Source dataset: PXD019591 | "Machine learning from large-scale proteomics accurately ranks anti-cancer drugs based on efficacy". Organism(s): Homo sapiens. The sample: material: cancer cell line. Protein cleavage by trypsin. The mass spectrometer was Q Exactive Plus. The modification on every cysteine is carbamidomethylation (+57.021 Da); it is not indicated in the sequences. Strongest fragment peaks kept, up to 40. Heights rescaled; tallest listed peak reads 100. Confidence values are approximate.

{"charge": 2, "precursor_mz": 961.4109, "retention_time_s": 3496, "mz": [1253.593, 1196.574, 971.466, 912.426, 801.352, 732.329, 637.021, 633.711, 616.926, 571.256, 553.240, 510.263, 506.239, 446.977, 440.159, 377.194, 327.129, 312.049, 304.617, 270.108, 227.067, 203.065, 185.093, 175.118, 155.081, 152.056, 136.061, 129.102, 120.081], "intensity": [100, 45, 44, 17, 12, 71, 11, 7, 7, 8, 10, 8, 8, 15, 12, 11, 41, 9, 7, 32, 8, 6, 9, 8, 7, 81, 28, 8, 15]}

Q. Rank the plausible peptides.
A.
1. GPGDLMGPQGLS(+79.97)PEEMAR | 99%

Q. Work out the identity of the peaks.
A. b2 at 155.081; y1 at 175.118; internal PGD at 270.108; b4 at 327.129; y3 at 377.194; y4 at 506.239; b6-H2O at 553.240; b6 at 571.256; y6 at 732.329; y7-H3PO4 at 801.352; prec-H3PO4++ at 912.426; y9-H3PO4 at 971.466; y11-H3PO4 at 1196.574; y12-H3PO4 at 1253.593